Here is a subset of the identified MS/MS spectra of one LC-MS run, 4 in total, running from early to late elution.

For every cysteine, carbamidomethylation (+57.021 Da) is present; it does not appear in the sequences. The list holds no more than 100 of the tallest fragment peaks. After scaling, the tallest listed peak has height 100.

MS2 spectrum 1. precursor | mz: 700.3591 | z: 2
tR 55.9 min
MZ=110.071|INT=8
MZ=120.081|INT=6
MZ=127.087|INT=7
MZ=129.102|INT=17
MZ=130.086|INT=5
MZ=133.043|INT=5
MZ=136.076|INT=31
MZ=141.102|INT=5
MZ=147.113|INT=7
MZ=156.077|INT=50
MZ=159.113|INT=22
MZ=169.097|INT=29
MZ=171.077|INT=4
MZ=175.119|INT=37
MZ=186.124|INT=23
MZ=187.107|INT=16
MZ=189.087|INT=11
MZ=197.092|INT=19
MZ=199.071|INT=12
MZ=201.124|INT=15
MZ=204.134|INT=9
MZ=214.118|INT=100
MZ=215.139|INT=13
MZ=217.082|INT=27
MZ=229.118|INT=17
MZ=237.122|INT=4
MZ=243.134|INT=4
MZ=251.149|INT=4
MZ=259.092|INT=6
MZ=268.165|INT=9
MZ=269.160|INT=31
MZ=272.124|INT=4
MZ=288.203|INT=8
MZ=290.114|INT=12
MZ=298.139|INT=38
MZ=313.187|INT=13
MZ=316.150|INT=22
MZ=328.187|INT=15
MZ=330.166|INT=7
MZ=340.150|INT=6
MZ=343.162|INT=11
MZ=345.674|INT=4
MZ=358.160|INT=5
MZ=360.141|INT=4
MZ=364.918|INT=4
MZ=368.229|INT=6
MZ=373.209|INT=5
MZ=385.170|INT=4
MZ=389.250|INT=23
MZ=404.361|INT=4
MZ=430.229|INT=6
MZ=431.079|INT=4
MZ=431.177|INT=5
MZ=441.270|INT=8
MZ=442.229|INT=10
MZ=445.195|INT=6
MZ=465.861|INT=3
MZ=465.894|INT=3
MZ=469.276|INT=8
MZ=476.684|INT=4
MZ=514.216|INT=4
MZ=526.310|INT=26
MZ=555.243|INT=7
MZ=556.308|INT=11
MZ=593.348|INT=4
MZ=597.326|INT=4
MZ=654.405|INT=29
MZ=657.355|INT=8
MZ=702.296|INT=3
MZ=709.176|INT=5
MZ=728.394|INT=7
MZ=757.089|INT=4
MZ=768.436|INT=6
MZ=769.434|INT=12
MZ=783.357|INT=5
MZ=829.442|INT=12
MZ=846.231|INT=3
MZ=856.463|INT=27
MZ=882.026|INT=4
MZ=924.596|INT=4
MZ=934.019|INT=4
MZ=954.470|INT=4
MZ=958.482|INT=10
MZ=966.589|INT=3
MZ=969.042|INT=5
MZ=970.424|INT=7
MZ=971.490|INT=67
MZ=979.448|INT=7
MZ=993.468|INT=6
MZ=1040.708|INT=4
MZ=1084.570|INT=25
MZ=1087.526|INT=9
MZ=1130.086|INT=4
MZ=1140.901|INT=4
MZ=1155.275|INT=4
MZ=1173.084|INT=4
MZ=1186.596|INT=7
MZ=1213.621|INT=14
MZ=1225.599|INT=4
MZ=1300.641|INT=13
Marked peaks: y1 +R 175.119, y2 +I 288.203, y3 +T 389.250, y4 +H 526.310, y5 +K 654.405, y6 +D 769.434, y7 +S 856.463, y8 +D 971.490, y9 +L 1084.570, y10 +E 1213.621, y11 +S 1300.641, b2 +VS 187.107, b3 +E 316.150, b11 1225.599, y8-NH3 954.470, b2-H2O 169.097, b3-H2O 298.139, b9-H2O 993.468, a2 159.113, SEL internal 330.166, ELD-H2O internal 340.150, ELD internal 358.160, LDSD internal 431.177, SELD internal 445.195, immonium H 110.071
Proposed peptide: VSELDSDKHTIR (confidence 99%)

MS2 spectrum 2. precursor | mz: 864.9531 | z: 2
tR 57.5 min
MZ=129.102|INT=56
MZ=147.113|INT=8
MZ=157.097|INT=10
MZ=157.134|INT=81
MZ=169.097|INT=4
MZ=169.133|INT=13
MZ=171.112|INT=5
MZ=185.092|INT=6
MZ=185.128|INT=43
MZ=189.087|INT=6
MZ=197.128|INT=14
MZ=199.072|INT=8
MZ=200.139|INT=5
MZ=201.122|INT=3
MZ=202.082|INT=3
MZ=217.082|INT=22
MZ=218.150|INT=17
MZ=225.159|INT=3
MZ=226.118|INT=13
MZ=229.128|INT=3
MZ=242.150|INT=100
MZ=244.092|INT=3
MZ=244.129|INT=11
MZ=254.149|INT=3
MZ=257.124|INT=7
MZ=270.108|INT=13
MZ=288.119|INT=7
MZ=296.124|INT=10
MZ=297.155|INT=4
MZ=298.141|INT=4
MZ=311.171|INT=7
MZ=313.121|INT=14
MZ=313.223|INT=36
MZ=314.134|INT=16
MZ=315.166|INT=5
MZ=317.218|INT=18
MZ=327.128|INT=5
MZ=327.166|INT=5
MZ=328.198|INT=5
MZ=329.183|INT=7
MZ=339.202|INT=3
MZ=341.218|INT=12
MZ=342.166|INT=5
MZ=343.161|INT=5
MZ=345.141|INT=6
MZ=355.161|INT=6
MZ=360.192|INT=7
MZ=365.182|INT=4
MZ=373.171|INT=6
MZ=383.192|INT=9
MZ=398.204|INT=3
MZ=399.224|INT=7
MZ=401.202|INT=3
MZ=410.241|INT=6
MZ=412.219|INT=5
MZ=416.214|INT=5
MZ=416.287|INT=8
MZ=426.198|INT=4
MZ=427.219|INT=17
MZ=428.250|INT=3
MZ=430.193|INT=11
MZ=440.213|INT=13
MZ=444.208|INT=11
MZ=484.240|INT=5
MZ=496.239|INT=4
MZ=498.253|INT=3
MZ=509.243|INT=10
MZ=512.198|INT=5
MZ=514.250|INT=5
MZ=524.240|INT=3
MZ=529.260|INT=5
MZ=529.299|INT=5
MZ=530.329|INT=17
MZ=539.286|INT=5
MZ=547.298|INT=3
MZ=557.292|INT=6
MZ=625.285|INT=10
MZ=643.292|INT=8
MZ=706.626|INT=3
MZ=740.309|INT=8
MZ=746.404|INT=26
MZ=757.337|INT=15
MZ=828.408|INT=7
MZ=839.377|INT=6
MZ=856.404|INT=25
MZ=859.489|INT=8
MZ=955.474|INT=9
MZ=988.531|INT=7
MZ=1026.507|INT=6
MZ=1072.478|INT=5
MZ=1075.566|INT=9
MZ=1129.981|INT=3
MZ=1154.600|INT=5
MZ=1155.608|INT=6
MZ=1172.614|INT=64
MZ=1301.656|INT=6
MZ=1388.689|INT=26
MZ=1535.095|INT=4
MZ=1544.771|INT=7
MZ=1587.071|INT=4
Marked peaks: y1 +K 147.113, y2 +A 218.150, y3 +V 317.218, y4 +V 416.287, y5 +N 530.329, y7 +SE 746.404, y8 +I 859.489, y9 +E 988.531, y10 +S 1075.566, y11 +P 1172.614, y12 +E 1301.656, y13 +S 1388.689, y15 +GV 1544.771, b2 +AI 185.128, b3 +G 242.150, b4 +V 341.218, b5 +S 428.250, b6 +E 557.292, y1-H2O 129.102, y2-H2O 200.139, y2-NH3 201.122, y11-H2O 1154.600, b5-H2O 410.241, b6-H2O 539.286, a2 157.134, a4 313.223, a6 529.299, GV internal 157.097, IG internal 171.112, PS internal 185.092, SE-CO internal 189.087, SE-H2O internal 199.072, SE internal 217.082, GVS-H2O internal 226.118, EN internal 244.092, GVS internal 244.129, SEP-H2O internal 296.124, SEP internal 314.134, ENV internal 343.161, GVSE internal 373.171, PSEI internal 427.219, SENV internal 430.193, ISEN internal 444.208, PSEIS internal 514.250, PSEISE internal 643.292, y11-H2O isotope 1155.608
Proposed peptide: AIGVSEPSEISENVVAK (confidence 99%)

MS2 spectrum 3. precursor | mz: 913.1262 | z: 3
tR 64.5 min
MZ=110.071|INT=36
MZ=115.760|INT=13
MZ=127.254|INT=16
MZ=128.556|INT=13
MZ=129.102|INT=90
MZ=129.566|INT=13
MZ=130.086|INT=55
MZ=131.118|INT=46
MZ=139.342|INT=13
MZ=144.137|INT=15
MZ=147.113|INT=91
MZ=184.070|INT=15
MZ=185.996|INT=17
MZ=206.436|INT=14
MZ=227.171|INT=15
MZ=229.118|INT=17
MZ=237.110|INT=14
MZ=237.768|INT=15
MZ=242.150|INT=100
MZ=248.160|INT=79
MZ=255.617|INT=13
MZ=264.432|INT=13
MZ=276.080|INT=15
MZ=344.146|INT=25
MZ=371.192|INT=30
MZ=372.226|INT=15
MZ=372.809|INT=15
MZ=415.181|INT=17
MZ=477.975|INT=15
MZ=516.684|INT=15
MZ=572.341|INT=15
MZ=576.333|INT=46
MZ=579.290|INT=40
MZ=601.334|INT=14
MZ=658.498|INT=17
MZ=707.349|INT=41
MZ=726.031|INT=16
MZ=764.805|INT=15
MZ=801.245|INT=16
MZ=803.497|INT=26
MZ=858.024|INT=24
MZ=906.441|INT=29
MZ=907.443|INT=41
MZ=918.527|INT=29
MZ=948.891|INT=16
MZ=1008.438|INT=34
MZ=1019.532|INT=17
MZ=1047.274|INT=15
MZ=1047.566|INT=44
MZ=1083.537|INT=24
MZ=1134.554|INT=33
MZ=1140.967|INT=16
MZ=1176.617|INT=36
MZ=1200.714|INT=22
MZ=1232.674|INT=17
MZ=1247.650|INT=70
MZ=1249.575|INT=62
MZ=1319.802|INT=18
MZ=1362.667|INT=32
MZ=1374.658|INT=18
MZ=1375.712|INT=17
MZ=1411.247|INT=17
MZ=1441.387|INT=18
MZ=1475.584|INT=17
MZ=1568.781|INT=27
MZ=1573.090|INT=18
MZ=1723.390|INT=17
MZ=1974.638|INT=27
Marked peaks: y1 +K 147.113, y2 +T 248.160, y5 +NTL 576.333, y7 +KV 803.497, y8 +D 918.527, y9 +E 1047.566, y10 +E 1176.617, y11 +A 1247.650, y12 +Q 1375.712, b2 +LQ 242.150, b3 +E 371.192, b5 +AH 579.290, b6 +Q 707.349, b8 +QA 906.441, b9 +L 1019.532, b10 +D 1134.554, b11 +D 1249.575, b12 +L 1362.667, y1-H2O 129.102, y1-NH3 130.086, precursor-NH3(3+) 907.443, LD internal 229.118, LDD internal 344.146, ALDD internal 415.181, immonium H 110.071
Proposed peptide: LQEAHQQALDDLQAEEDKVNTLTK (confidence 99%)

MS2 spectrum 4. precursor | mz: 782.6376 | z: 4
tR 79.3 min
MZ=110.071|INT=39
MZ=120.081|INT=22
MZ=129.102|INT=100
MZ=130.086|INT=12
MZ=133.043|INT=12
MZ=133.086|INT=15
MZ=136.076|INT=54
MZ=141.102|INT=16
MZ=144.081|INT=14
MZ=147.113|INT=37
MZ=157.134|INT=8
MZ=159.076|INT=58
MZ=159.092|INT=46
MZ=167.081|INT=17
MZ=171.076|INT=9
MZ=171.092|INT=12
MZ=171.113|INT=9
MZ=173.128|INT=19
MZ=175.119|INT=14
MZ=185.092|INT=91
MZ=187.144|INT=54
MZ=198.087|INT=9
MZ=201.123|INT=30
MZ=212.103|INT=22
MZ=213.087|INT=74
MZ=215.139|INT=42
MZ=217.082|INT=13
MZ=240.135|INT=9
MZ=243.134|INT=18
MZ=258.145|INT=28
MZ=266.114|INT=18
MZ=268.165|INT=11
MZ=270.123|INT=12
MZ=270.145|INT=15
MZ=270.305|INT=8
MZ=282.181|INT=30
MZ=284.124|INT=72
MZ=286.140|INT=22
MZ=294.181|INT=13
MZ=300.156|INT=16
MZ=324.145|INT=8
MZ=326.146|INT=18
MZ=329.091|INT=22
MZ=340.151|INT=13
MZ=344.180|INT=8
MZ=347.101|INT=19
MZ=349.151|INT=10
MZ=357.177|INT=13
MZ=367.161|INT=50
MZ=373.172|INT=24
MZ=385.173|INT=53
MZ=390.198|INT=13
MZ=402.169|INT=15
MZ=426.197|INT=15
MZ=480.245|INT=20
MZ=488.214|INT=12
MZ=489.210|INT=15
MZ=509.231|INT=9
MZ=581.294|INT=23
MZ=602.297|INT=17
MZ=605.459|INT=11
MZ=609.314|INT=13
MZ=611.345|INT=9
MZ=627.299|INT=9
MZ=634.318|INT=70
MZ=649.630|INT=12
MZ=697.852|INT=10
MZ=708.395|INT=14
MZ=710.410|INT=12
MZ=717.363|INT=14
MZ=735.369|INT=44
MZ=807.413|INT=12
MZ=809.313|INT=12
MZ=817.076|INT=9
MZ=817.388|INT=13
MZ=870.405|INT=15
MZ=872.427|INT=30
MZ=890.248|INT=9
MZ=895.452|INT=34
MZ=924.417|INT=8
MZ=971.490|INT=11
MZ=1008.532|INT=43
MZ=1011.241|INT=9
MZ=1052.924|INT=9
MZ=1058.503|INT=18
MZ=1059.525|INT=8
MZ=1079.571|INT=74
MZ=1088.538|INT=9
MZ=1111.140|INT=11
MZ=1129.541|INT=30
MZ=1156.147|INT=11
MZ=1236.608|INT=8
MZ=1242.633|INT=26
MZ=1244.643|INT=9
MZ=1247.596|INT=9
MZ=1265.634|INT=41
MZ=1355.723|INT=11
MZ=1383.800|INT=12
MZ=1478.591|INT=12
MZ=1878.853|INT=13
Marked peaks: y1 +K 147.113, y3 +NE 390.198, y5 +PF 634.318, y6 +T 735.369, y7 +H 872.427, y8 +W 1058.503, y9 +A 1129.541, y10 +L 1242.633, y11 +L 1355.723, b2 +DP 213.087, b3 +A 284.124, b4 +T 385.173, b6 +IE 627.299, y1-H2O 129.102, y1-NH3 130.086, y2-H2O 258.145, y3-NH3 373.172, y6-H2O 717.363, b3-H2O 266.114, b4-H2O 367.161, b5-H2O 480.245, a2 185.092, a4 357.177, TI-CO internal 187.144, PN internal 212.103, TI internal 215.139, IE internal 243.134, PAT internal 270.145, IEG internal 300.156, WH internal 324.145, PNN internal 326.146, EGC-H2O internal 329.091, TIE internal 344.180, EGC internal 347.101, PFNE internal 488.214, PNNY internal 489.210, PNNYL internal 602.297, immonium H 110.071, immonium F 120.081, immonium C(cam) 133.043, immonium Y 136.076, immonium W 159.092
Proposed peptide: DPATIEGCAQLKPNNYLLAWHTPFNEK (confidence 99%)

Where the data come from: The sample was taken from Homo sapiens. Sample details: clinical group: histologically normal; time: adult; material: heart; extract: basic reversed-phase peptide fractionation; method: basic reversed-phase fractionation, LTQ Orbitrap Elite; fraction: 13. The experiment used HCD for fragmentation.